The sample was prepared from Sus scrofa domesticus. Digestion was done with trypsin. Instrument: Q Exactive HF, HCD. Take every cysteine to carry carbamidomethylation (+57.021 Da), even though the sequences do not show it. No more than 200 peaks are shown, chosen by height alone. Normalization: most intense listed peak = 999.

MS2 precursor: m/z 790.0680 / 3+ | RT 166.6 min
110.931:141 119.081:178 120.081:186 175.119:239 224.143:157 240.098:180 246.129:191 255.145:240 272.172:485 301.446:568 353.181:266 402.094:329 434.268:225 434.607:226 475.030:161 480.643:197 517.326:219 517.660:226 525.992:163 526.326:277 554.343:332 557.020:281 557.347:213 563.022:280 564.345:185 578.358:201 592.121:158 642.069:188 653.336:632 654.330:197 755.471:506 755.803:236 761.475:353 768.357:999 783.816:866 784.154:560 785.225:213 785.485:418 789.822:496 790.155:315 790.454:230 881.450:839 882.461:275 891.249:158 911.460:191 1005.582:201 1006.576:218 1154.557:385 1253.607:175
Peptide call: EQLETQTVSVVCLLN[Deamidated]SFFPR (0.90)
Modified residues: deamidation on N15
Error: +1.7 ppm
Bond coverage: 7 of 19
Assignments: 120.081 imm. F; 175.119 y1; 240.098 b2-H2O; 255.145 y2-NH3; 272.172 y2; 353.181 b3-H2O; 653.336 y5; 768.357 y6; 881.450 y7; 882.461 y7 iso1; 911.460 b8-H2O; 1154.557 y9; 1253.607 y10